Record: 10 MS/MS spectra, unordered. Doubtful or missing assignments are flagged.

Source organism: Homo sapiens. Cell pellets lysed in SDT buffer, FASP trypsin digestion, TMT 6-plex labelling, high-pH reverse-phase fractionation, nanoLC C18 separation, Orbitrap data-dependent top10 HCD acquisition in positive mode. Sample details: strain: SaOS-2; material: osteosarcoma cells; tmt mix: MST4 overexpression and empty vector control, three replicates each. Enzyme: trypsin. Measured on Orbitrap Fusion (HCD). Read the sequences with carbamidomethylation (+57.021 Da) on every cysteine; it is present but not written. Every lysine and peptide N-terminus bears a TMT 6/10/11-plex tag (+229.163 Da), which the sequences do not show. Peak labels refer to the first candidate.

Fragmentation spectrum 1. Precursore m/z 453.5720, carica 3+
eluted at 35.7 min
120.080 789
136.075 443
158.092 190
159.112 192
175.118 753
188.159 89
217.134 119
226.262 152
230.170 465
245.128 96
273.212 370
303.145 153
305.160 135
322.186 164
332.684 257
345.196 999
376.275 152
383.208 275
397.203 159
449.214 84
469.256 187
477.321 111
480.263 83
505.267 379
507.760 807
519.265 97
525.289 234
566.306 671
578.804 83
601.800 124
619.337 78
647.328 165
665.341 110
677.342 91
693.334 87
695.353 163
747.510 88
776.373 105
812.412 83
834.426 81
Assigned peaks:
175.12,y1 +R
322.19,y2 +F
469.26,y3 +F
566.31,y4 +P
695.35,y5 +E
507.76,y7++ +YR
345.20,b1 +D
332.68,b3++ +YR
397.20,b4++ +E
519.27,b6++ +PF
158.09,y1-NH3
305.16,y2-NH3
677.34,y5-H2O
834.43,y6-NH3
647.33,b3-NH3
776.37,b4-NH3
480.26,a2
217.13,int. PF-CO
245.13,int. PF
449.21,int. YRE
120.08,immonium F
136.08,immonium Y
230.17,intact tag
Match: DYREPFFR
Probability: 99%

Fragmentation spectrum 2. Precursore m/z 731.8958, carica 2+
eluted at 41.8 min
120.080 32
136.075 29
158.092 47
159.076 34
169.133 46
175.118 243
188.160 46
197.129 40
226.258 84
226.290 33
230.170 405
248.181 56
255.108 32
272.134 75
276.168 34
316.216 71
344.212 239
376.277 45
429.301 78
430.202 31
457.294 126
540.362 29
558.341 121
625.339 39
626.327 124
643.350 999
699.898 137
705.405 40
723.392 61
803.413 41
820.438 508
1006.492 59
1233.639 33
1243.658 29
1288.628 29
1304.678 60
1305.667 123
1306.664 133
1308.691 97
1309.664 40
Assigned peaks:
175.12,y1 +R
643.35,y6
1006.49,y9 +TFD
344.21,b1 +N
457.29,b2 +L
558.34,b3 +T
705.41,b4 +F
820.44,b5 +D
158.09,y1-NH3
272.13,y2-NH3
430.20,y4-NH3
625.34,y6-H2O
626.33,y6-NH3
803.41,b5-NH3
316.22,a1
429.30,a2
159.08,int. SA
169.13,int. PV-CO
197.13,int. PV
120.08,immonium F
230.17,intact tag
Match: NLTFDPVSANR
Probability: 99%

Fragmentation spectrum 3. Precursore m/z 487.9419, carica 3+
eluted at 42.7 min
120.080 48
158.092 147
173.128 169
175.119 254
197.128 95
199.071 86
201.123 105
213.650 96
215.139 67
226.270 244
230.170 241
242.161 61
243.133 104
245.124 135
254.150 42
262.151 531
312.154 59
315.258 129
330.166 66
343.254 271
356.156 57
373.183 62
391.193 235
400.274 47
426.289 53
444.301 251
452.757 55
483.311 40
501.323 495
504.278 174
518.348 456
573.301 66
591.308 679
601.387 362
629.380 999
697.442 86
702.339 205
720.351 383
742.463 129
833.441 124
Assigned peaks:
175.12,y1 +R
262.15,y2 +S
391.19,y3 +E
504.28,y4 +L
591.31,y5 +S
720.35,y6 +E
833.44,y7 +L
343.25,b1 +I
444.30,b2 +T
501.32,b3 +G
629.38,b4 +Q
742.46,b5 +L
158.09,y1-NH3
245.12,y2-NH3
373.18,y3-H2O
573.30,y5-H2O
702.34,y6-H2O
426.29,b2-H2O
483.31,b3-H2O
315.26,a1
601.39,a4
173.13,int. SL-CO
201.12,int. SL
215.14,int. LE-CO
243.13,int. LE
312.15,int. LES-H2O
330.17,int. LES
230.17,intact tag
Match: ITGQLESLESR
Probability: 99%

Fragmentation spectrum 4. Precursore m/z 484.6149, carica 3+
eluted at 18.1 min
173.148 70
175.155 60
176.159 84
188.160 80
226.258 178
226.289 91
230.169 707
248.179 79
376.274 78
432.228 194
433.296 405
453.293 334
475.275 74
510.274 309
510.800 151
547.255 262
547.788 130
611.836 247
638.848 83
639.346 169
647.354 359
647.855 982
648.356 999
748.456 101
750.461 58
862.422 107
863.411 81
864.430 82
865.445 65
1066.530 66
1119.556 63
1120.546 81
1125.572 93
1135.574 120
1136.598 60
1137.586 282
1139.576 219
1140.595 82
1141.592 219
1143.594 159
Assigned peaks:
376.27,y1 +K
433.30,y2 +G
453.29,y4++ +KD
432.23,b2 +SD
547.26,b3 +D
510.27,b5++ +KD
230.17,intact tag
Match: SDDKDGK
Probability: 95%

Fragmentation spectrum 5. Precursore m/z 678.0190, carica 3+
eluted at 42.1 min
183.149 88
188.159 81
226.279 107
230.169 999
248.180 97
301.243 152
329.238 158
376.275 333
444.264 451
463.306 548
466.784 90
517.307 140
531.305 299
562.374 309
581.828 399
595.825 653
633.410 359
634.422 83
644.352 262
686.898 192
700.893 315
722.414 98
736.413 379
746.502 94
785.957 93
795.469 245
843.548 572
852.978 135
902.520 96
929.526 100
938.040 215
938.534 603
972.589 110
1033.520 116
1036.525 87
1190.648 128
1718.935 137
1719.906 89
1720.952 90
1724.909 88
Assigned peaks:
376.28,y1 +K
722.41,b4
230.17,intact tag
Match: QHQVSCCDWLLK
Probability: 60%

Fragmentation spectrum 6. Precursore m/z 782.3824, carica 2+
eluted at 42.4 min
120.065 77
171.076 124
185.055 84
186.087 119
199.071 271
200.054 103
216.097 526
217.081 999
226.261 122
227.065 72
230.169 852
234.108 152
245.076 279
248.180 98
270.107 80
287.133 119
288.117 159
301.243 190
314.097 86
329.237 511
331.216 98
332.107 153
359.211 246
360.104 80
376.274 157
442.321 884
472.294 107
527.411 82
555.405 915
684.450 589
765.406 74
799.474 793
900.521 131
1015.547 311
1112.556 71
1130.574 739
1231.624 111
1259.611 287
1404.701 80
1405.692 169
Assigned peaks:
120.07,y1 +T
234.11,y2 +N
329.24,b1 +V
442.32,b2 +L
555.41,b3 +I
684.45,b4 +E
799.47,b5 +D
900.52,b6 +T
1015.55,b7 +D
1130.57,b8 +D
1259.61,b9 +E
216.10,y2-H2O
217.08,y2-NH3
287.13,y3-H2O
288.12,y3-NH3
1112.56,b8-H2O
301.24,a1
527.41,a3
1231.62,a9
186.09,int. AN
227.07,int. ED-H2O
245.08,int. ED
314.10,int. DTD-H2O
332.11,int. DTD
360.10,int. DDE
230.17,intact tag
Match: VLIEDTDDEANT
Probability: 99%

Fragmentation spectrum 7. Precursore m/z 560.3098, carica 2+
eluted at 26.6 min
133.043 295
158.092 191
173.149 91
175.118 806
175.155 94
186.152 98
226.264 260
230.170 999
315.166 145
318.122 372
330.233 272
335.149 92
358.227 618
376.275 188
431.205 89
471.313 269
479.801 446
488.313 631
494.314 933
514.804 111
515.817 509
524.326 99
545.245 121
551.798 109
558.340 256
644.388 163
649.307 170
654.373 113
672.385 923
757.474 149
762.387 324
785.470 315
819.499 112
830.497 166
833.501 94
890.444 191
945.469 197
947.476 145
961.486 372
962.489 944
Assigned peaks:
175.12,y1 +R
335.15,y2 +C
649.31,y5 +SNL
762.39,y6 +L
358.23,b1 +Q
471.31,b2 +L
558.34,b3 +S
672.39,b4 +N
785.47,b5 +L
158.09,y1-NH3
318.12,y2-NH3
431.21,y3-NH3
545.25,y4-NH3
654.37,b4-H2O
330.23,a1
644.39,a4
757.47,a5
551.80,precursor-NH3++
315.17,int. LSN
133.04,immonium C(cam)
230.17,intact tag
Match: QLSNLCR
Probability: 99%

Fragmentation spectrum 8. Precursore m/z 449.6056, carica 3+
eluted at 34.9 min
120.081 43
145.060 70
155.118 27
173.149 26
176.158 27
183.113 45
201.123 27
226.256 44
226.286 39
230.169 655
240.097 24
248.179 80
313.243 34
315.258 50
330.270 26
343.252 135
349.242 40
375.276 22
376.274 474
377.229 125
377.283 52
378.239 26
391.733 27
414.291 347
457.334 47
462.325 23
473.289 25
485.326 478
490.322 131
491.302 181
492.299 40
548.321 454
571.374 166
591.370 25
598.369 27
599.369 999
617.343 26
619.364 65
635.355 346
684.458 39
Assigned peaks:
376.27,y1 +K
491.30,y2 +D
548.32,y3 +G
635.36,y4 +S
343.25,b1 +L
414.29,b2 +A
485.33,b3 +A
599.37,b4 +N
473.29,y2-H2O
617.34,y4-H2O
315.26,a1
457.33,a3
571.37,a4
145.06,int. SG
183.11,int. IS-H2O
201.12,int. IS
230.17,intact tag
Match: LAANISGDK
Probability: 99%

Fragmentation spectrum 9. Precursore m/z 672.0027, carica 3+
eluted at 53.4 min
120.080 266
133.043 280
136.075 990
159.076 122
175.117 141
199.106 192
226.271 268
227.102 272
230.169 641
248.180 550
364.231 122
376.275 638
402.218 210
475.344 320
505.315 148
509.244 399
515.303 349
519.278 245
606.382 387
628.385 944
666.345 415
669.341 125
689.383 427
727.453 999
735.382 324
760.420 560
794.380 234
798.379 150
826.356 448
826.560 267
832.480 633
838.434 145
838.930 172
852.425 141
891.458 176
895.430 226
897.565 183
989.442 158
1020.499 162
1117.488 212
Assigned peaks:
175.12,y1 +R
509.24,y4 +GNY
794.38,y7 +GLD
895.43,y8 +T
689.38,b4
760.42,b5 +A
891.46,b6 +M
1020.50,b7 +E
136.08,immonium Y
230.17,intact tag
Match: MLTNAMEVTGLDGNYR
Probability: 99%

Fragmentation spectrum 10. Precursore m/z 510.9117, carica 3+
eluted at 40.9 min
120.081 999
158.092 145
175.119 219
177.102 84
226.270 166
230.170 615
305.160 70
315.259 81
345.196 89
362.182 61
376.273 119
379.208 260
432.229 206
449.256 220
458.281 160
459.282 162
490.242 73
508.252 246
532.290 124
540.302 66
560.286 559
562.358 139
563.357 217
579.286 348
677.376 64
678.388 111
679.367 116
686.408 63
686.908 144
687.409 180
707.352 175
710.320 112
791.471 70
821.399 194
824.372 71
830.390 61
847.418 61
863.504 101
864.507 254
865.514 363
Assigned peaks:
175.12,y1 +R
379.21,y3 +GF
508.25,y4 +E
579.29,y5 +A
710.32,y6 +M
824.37,y7 +N
345.20,b1 +D
432.23,b2 +S
560.29,b3 +Q
707.35,b4 +F
821.40,b5 +N
158.09,y1-NH3
305.16,y2-NH3
362.18,y3-NH3
490.24,y4-H2O
532.29,a3
120.08,immonium F
230.17,intact tag
Match: DSQFNMAEGFR
Probability: 99%